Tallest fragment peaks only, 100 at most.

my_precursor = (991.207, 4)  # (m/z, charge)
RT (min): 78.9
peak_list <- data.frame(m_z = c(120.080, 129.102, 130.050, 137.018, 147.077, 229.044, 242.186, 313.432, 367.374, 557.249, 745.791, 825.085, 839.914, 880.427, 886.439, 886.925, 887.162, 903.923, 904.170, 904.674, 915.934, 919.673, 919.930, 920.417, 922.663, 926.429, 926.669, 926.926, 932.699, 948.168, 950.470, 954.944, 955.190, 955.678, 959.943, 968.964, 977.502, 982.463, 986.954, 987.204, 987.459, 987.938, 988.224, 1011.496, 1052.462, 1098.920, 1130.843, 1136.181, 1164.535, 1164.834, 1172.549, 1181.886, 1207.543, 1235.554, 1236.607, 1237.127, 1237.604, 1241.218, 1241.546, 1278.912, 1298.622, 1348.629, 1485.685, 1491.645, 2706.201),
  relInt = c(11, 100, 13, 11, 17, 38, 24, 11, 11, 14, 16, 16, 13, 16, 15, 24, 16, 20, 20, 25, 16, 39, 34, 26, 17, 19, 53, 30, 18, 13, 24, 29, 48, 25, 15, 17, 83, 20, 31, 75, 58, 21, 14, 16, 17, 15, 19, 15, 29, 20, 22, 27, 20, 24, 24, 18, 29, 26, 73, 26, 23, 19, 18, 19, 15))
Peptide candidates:
  KLTETC[Carbamidomethyl]FLDC[Carbamidomethyl]VKDFTTREVKPEETTC[Carbamidomethyl]SEHC[Carbamidomethyl]LQ (confidence 60%)
Assigned peaks: 120.08 (immonium F); 130.05 (y1-NH3); 147.08 (y1); 242.19 (b2); 557.25 (y4); 745.79 (y12++); 880.43 (b7); 986.95 (p-NH3++++); 987.20 (p-NH3++++ M+1); 987.46 (p-NH3++++ M+2); 1052.46 (y17++); 1172.55 (b19++); 1236.61 (b20++)

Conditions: Sample species: Homo sapiens. Experimental condition: material: frontal cortex; clinical group: Alzheimer's disease. Enzyme used for proteolysis: Lys-N. The measurements used Orbitrap Eclipse as the mass spectrometer and HCD for fragmentation.